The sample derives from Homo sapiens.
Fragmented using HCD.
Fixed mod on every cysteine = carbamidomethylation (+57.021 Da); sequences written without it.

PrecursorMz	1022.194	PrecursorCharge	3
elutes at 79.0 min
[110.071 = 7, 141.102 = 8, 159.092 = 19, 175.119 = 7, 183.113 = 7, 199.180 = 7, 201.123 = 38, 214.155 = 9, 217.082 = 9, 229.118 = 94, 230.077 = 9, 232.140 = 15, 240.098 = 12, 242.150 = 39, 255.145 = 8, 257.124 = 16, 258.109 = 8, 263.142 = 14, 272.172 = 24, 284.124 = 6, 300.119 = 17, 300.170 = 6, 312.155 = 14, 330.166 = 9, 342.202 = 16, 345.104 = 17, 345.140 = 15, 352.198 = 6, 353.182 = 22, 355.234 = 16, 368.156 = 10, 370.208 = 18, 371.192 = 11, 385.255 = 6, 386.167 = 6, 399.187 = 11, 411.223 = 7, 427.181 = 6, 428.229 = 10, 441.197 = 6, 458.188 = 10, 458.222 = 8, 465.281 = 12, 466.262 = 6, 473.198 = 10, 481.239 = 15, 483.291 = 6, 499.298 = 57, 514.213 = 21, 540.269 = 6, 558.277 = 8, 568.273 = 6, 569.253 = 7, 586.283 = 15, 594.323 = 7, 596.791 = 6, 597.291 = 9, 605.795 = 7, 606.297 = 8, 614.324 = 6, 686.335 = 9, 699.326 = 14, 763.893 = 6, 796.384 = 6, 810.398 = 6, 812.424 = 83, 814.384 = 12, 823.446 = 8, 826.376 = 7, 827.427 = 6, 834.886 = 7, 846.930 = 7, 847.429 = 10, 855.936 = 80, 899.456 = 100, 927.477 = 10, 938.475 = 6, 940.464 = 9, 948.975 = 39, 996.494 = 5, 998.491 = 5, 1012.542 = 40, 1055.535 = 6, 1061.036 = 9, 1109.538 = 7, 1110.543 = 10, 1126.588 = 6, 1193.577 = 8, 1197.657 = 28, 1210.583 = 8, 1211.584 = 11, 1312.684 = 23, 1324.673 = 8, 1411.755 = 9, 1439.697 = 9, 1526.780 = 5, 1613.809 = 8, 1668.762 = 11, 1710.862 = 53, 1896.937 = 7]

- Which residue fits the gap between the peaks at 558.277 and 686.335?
  The spacing comes out at 128.058. That corresponds to glutamine (Q), residue mass 128.059.

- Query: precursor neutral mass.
  The m/z less the proton mass (1.00728), all multiplied by 3, is 3063.560 Da.

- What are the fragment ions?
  [(232.140, "y2 +RG"), (1197.657, "y11"), (1312.684, "y12 +D"), (1411.755, "y13 +V"), (1526.780, "y14 +D"), (763.893, "y14^2"), (1613.809, "y15 +S"), (1710.862, "y16 +P"), (855.936, "y16^2"), (1896.937, "y17 +W"), (948.975, "y17^2"), (229.118, "b2 +VE"), (342.202, "b3 +L"), (558.277, "b5 +SE"), (686.335, "b6 +Q"), (927.477, "b8 +QL"), (1055.535, "b9 +Q"), (938.475, "y9-H2O"), (846.930, "y16-H2O^2"), (847.429, "y16-NH3^2"), (940.464, "y17-NH3^2"), (1061.036, "y19-NH3^2"), (411.223, "b4-H2O"), (540.269, "b5-H2O"), (796.384, "b7-H2O"), (201.123, "a2"), (300.119, "internal-PSD"), (312.155, "internal-ELS-H2O"), (330.166, "internal-ELS"), (345.140, "internal-SEQ"), (355.234, "internal-LQL"), (368.156, "internal-EQQ-H2O"), (370.208, "internal-QQL"), (386.167, "internal-EQQ"), (399.187, "internal-PSDV"), (428.229, "internal-QLW"), (458.222, "internal-LSEQ"), (473.198, "internal-SEQQ"), (483.291, "internal-QLQL"), (514.213, "internal-PSDVD"), (159.092, "immonium W")]

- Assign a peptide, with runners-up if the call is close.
  - VELSEQQLQLWPSDVDKLSPTDNLPRG [99%]

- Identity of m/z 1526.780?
  Assignment for m/z 1526.780: y14, i.e. the last 14 residues (DVDKLSPTDNLPRG), charge 1+.

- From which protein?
  2',3'-cyclic-nucleotide 3'-phosphodiesterase (CNP, P09543), residues 300 to 326.

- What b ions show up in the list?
  b2, b3, b5, b6, b8 and b9.